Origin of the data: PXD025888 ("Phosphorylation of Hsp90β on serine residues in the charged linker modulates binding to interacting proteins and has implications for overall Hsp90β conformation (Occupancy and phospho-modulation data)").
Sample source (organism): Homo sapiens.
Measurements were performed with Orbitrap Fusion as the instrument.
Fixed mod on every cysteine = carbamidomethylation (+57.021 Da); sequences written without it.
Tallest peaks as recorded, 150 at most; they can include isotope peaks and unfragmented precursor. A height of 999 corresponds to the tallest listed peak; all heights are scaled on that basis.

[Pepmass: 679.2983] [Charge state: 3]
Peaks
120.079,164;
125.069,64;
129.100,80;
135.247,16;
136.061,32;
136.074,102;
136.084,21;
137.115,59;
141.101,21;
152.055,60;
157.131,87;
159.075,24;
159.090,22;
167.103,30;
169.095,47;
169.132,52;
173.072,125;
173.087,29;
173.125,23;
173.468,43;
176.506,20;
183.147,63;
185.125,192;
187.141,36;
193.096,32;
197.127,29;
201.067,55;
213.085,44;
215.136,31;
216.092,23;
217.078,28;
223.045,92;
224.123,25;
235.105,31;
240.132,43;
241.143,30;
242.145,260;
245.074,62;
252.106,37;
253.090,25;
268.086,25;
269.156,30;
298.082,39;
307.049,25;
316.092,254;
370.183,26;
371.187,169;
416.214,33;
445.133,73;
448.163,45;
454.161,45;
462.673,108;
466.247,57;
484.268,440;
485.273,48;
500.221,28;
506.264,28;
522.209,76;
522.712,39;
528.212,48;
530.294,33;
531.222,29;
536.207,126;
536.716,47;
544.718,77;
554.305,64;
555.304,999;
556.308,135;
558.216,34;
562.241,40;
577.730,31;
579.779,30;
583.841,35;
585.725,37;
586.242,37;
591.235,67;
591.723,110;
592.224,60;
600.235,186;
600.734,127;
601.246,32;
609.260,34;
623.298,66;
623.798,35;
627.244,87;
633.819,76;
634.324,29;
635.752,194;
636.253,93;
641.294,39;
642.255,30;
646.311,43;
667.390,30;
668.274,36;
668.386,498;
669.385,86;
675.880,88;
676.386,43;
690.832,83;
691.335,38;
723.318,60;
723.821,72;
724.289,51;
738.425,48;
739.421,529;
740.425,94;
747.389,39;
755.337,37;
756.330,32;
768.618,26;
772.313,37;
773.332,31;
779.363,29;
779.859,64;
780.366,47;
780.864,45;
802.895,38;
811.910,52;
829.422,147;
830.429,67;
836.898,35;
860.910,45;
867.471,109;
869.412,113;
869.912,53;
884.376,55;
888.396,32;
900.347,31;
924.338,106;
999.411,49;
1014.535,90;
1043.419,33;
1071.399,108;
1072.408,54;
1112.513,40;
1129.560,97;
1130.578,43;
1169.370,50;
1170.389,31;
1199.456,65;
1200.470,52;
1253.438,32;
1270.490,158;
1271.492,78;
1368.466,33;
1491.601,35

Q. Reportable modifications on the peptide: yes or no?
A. Yes. Reportable: phosphorylation on S1 and a heavy SILAC label on R17.

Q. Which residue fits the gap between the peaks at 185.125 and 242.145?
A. The separation is 57.020, consistent with glycine (G) at residue mass 57.021.

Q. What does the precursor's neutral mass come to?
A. 2034.873 Da. Working: subtract the proton mass 1.00728 from the m/z, then multiply by 3.

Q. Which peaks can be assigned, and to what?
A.
Imm-F 120.08
y1 185.13
b2-H3PO4 201.07
DE-CO internal 217.08
y2 242.15
DE internal 245.07
NH internal 252.11
HD internal 253.09
y5-H2O++ 269.16
b3-H3PO4 316.09
y3 371.19
b4-H3PO4 445.13
b7++ 454.16
b8-H3PO4++ 462.67
y4-H2O 466.25
y4 484.27
y4 M+1 485.27
HDFQ internal 528.21
b9-H3PO4++ 536.21
b9-H3PO4++ M+1 536.72
y5 555.30
y5 M+1 556.31
b5-H3PO4 558.22
b10-H3PO4++ 600.24
b10-H3PO4++ M+1 600.73
b10-H3PO4++ M+2 601.25
y11++ 633.82
y11++ M+1 634.32
b11-H3PO4++ 635.75
b11-H3PO4++ M+1 636.25
y6 668.39
y6 M+1 669.39
y12++ 690.83
y12++ M+1 691.34
y7 739.42
y7 M+1 740.43
y13++ 747.39
y14-H2O++ 802.90
y14++ 811.91
y15-NH3++ 860.91
y8 867.47
y15++ 869.41
y15++ M+1 869.91
b8-H3PO4 924.34
y9 1014.54
b9-H3PO4 1071.40
b9-H3PO4 M+1 1072.41
y10-NH3 1112.51
y10 1129.56
y10 M+1 1130.58
b9 1169.37
b9 M+1 1170.39
b10-H3PO4 1199.46
b10-H3PO4 M+1 1200.47
b11-H3PO4 1270.49
b11-H3PO4 M+1 1271.49
b11 1368.47

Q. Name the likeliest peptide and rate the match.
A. S(+79.97)MDELNHDFQALALEGR(+10.01) [almost certain]

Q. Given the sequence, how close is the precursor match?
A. The error is -0.7 ppm, given a calculated m/z of 679.2988.

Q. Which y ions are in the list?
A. y1, y2, y3, y4, y5, y6, y7, y8, y9, y10, y11, y12, y13, y14 and y15.